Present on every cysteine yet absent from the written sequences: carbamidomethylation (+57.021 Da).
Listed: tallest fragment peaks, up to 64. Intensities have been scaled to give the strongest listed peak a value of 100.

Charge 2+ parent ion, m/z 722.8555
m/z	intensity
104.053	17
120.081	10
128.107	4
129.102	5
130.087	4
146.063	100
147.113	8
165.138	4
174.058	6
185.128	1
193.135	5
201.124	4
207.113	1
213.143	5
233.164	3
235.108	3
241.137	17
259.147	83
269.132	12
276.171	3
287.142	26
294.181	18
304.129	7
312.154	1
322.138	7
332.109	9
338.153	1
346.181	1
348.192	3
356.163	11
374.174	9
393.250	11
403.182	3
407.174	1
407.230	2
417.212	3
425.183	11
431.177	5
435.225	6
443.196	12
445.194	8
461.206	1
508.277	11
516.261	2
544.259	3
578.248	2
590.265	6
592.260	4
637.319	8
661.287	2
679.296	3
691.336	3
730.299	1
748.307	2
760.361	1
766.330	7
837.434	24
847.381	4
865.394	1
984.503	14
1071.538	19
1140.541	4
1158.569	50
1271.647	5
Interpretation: [+42.0106]-MLSSFLSEDVFK - 80% or none of these - 20%
Neutral mass: 1443.696 Da
Peak labels:
104.053: imm M
120.081: imm F
129.102: y(1)-18
130.087: y(1)-17
146.063: a(1)
147.113: y(1)
174.058: b(1)
201.124: int(LS)
207.113: int(SF-28)
235.108: int(SF)
259.147: a(2)
269.132: b(2)-18
276.171: y(2)-18
287.142: b(2)
294.181: y(2)
304.129: int(SSF-18)
322.138: int(SSF)
332.109: int(SED)
346.181: a(3)
348.192: int(SFL)
356.163: b(3)-18
374.174: b(3)
393.250: y(3)
431.177: int(SEDV)
435.225: int(LSSF)
443.196: b(4)-18
445.194: int(LSED)
461.206: b(4)
508.277: y(4)
590.265: b(5)-18
637.319: y(5)
837.434: y(7)
984.503: y(8)
1071.538: y(9)
1158.569: y(10)
1271.647: y(11)

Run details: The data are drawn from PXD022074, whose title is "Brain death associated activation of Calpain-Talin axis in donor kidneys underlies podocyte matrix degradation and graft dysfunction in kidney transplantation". The sample analysed here came from Homo sapiens. Sample conditions: run type: fraction series; material: kidney cortex biopsy, pooled; fraction: gel slice 06. The sample was digested using trypsin. Instrument of acquisition: Q Exactive HF.